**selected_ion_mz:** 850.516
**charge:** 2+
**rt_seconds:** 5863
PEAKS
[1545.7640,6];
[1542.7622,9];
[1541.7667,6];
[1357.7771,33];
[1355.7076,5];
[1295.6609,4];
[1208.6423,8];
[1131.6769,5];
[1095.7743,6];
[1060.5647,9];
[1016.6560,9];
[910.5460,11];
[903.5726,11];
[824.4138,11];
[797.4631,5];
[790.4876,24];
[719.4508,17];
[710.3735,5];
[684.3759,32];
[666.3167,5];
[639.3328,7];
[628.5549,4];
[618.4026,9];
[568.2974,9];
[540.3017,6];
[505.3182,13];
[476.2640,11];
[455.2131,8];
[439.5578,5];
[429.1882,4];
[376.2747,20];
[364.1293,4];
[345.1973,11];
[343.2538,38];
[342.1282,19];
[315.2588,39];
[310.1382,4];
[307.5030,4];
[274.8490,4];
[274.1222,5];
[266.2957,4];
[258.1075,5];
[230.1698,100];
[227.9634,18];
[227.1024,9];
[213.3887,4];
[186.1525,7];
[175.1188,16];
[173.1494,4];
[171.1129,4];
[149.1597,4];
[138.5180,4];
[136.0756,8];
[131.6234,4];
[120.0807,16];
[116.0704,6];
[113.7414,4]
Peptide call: [TMT6plex]-LPEDLLATLEK[TMT6plex] (confidence 99%)
Formula: C72[13C]8H136N14[15N]2O23; Calculated mass: 1699.0173 Da; Intensity explained: 63%; Cleavages seen: 9 of 10; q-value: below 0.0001; Source protein: CG9135 protein (Dmel\CG9135, Q9VMI5); Location: 64-74
Matched peaks: internal PE (227.1024) | intact tag (230.1698) | a1 (315.2588) | internal PED (342.1282) | b1 (343.2538) | y1 (376.2747) | internal PEDL (455.2131) | y2 (505.3182) | internal PEDLL (568.2974) | y3 (618.4026) | internal PEDLLA (639.3328) | b4 (684.3759) | y4 (719.4508) | y5 (790.4876) | b5 (797.4631) | y6 (903.5726) | b6 (910.5460) | y7 (1016.6560) | y8 (1131.6769) | y10 (1357.7771)

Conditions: Sample species: Drosophila melanogaster. The sample: material: embryos; time: 18-24 h after egg laying; extract: anti-HA immunoprecipitation; mixed conditions: BRWD3-HA IP and Oregon-R control IP, 3 replicates each. Proteolytic enzyme: trypsin. The mass spectrometer used was Orbitrap Fusion, with HCD as the fragmentation method.